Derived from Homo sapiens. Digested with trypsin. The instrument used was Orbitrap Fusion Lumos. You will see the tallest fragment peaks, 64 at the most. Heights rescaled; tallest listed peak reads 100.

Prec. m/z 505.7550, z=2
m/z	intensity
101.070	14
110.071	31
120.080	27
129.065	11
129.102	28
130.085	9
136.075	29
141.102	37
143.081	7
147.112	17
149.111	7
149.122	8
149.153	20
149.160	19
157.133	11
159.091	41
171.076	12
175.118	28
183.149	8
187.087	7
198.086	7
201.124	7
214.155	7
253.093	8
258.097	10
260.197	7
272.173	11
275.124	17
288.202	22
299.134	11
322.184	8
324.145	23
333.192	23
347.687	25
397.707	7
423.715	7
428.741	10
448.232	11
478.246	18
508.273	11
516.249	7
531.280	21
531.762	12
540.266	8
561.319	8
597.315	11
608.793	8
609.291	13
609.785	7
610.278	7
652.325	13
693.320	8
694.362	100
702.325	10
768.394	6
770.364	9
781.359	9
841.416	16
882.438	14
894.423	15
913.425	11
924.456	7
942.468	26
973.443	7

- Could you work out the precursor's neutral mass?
  First m/z − 1.00728, then × 2: 1009.495 Da.

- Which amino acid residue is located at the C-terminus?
  Arginine (R)

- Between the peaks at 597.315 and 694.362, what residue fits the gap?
  Gap of 97.047 observed, consistent with residue mass 97.053 for proline (P).

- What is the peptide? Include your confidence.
  GASTPFQFR
Confidence in the match: 99%
Other contenders: -

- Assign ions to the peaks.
  - a_2, 101.070
- immonium F, 120.080
- b_2, 129.065
- y_1, 175.118
- b_3-H2O, 198.086
- b_4-H2O, 299.134
- y_2, 322.184
- y_5++, 347.687
- y_4, 597.315
- y_5, 694.362
- y_7, 882.438

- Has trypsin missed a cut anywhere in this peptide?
  No, none.

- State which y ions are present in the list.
  y1, y2, y4, y5 and y7.

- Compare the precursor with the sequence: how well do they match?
  The calculated m/z equals 505.7563; accordingly, the error equals -2.7 ppm.